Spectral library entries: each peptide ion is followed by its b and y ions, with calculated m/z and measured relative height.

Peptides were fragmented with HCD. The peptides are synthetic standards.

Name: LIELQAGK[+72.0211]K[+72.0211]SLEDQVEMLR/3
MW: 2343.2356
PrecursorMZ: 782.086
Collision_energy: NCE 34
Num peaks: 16
175.119 68 y1
227.175 49 b2
288.203 28 y2
356.218 45 b3
419.243 25 y3
469.302 8 b4
548.286 65 y4
597.361 14 b5
647.354 48 y5
668.398 22 b6
775.413 40 y6
890.440 79 y7
1019.483 100 y8
1132.567 44 y9
1219.599 87 y10
1419.715 21 y11

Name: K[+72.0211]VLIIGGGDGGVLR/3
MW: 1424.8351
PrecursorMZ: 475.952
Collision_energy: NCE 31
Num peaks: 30
175.119 60 y1
194.139 1 y3++
222.650 3 y4++
251.161 6 y5++
288.203 49 y2
300.192 47 b2
308.674 2 y6++
320.226 11 b5++
337.185 3 y7++
348.736 18 b6++
365.696 2 y8++
387.271 17 y3
394.206 3 y9++
413.276 96 b3
444.293 37 y4
450.749 1 y10++
501.314 100 y5
526.360 77 b4
616.341 30 y6
639.444 10 b5
673.363 22 y7
696.465 8 b6
730.384 17 y8
753.487 1 b7
787.406 56 y9
810.508 2 b8
900.490 1 y10
925.535 1 b9
1039.578 3 b11
1138.647 3 b12

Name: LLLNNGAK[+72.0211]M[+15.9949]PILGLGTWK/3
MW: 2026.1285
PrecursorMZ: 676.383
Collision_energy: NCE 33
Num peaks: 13
147.113 17 y1
227.175 53 b2
333.192 21 y2
448.764 12 b8++
491.261 20 y4
522.281 8 b9++
661.367 53 y6
696.404 12 b7
774.451 82 y7
797.455 11 b15++
887.535 9 y8
984.588 100 y9
1043.555 10 b9

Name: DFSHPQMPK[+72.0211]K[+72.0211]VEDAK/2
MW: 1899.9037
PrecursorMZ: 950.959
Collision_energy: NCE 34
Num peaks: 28
147.113 31 y1
218.150 68 y2
263.103 13 b2
333.177 28 y3
350.135 5 b3
462.219 29 y4
487.194 55 b4
561.288 30 y5
584.246 5 b5
670.819 8 b10++
707.866 8 y11++
712.305 32 b6
761.404 24 y6
776.395 7 y12++
819.911 5 y13++
843.345 47 b7
893.446 4 y14++
940.398 5 b8
961.520 5 y7
1058.573 80 y8
1140.514 23 b9
1189.613 29 y9
1317.672 6 y10
1340.630 21 b10
1414.725 100 y11
1439.699 8 b11
1568.741 4 b12
1683.768 11 b13

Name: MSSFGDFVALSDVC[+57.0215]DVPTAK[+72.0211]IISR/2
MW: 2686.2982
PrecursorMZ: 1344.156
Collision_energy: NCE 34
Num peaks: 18
175.119 11 y1
219.080 2 b2
262.151 11 y2
306.112 3 b3
375.235 11 y3
453.180 1 b4
488.319 12 y4
510.202 1 b5
625.229 5 b6
688.435 10 y5
759.472 7 y6
772.297 4 b7
860.520 4 y7
871.365 4 b8
942.403 3 b9
957.573 100 y8
1056.641 66 y9
1171.668 14 y10

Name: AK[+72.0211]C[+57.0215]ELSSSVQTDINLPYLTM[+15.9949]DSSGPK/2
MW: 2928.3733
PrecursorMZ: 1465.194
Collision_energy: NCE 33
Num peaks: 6
147.113 12 y1
272.160 25 b2
475.251 24 y5
838.361 21 y8
951.445 21 y9
1211.561 100 y11

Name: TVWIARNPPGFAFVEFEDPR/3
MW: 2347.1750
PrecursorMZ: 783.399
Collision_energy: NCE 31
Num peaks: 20
175.119 4 y1
201.123 1 b2
272.172 100 y2
387.199 1 y3
387.203 1 b3
516.241 1 y4
571.324 1 b5
620.335 1 b11++
657.312 1 y11++
663.310 4 y5
729.388 1 b13++
754.364 1 y13++
792.352 6 y6
889.436 1 y15++
891.421 7 y7
924.955 1 y16++
1038.489 11 y8
1074.537 1 y18++
1109.526 6 y9
1256.595 3 y10

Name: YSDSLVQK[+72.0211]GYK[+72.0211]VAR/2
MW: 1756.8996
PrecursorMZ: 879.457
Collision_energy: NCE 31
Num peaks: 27
175.119 22 y1
246.156 28 y2
251.103 14 b2
345.224 23 y3
366.130 11 b3
453.162 13 b4
545.341 14 y4
547.304 3 y8++
566.246 16 b5
596.838 1 y9++
607.290 1 b10++
665.314 5 b6
708.404 12 y5
756.883 1 b12++
765.425 86 y6
793.373 3 b7
965.541 49 y7
993.489 1 b8
1050.510 1 b9
1093.600 100 y8
1192.668 64 y9
1305.753 13 y10
1392.785 5 y11
1507.812 2 y12
1512.758 1 b12
1583.795 1 b13
1594.844 1 y13

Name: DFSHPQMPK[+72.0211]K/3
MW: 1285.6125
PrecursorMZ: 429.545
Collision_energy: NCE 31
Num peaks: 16
147.113 24 y1
222.644 11 y3++
263.103 2 b2
288.165 2 y4++
347.229 4 y2
400.720 15 y6++
444.282 100 y3
469.250 11 y7++
487.194 4 b4
512.766 25 y8++
575.322 13 y4
584.246 1 b5
586.300 5 y9++
703.381 5 y5
712.305 6 b6
800.433 63 y6

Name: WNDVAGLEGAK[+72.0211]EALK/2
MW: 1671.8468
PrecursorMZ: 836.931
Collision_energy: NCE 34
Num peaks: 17
147.113 20 y1
260.197 9 y2
301.130 21 b2
331.234 13 y3
416.156 66 b3
460.277 18 y4
515.225 6 b4
660.393 20 y5
731.430 8 y6
788.451 51 y7
917.494 39 y8
1030.578 18 y9
1087.599 82 y10
1158.636 100 y11
1257.705 19 y12
1372.732 26 y13
1486.775 9 y14

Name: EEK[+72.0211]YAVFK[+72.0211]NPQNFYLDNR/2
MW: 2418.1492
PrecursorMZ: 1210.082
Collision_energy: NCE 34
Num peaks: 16
175.119 39 y1
259.092 5 b2
289.162 84 y2
404.189 12 y3
459.209 45 b3
517.273 10 y4
680.336 24 y5
693.309 11 b5
827.405 13 y6
941.448 20 y7
1166.559 100 y9
1280.602 54 y10
1480.718 27 y11
1627.786 52 y12
1726.855 15 y13
1797.892 11 y14

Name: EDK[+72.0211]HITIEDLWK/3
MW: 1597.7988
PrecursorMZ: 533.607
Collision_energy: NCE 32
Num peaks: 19
147.113 100 y1
245.077 11 b2
333.192 52 y2
345.676 8 y5++
348.172 15 b5++
445.193 3 b3
446.276 31 y3
455.237 4 b7++
561.303 30 y4
577.814 9 y9++
690.346 47 y5
695.336 6 b5
735.385 6 y11++
796.384 1 b6
803.430 22 y6
904.477 20 y7
909.468 4 b7
1017.562 1 y8
1153.537 3 b9